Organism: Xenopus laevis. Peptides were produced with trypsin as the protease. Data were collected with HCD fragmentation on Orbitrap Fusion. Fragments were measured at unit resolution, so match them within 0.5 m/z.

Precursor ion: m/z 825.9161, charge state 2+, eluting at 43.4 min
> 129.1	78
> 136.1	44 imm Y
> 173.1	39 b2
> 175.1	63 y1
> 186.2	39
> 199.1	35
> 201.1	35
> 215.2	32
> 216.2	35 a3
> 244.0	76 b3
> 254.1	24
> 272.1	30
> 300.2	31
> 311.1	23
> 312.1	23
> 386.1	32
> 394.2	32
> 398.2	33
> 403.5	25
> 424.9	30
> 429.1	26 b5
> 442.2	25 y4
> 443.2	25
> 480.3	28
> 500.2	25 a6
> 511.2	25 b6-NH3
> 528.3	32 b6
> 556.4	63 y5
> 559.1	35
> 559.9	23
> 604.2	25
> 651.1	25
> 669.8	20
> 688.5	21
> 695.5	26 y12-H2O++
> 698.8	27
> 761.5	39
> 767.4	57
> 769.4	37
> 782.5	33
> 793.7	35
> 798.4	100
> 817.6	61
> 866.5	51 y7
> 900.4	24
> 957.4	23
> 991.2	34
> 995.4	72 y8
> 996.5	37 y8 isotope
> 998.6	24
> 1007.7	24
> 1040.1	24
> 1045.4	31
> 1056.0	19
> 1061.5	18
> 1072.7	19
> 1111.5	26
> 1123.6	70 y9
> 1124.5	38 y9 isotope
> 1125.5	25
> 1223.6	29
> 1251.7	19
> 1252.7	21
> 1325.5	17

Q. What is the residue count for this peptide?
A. Peptide length = 15 residues.

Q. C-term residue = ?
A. That is arginine (R).

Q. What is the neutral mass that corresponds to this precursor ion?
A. 1649.818 Da; that is (m/z − 1.00728) times 2.

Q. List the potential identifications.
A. DGAANVKEYFNPAVR, probability 99%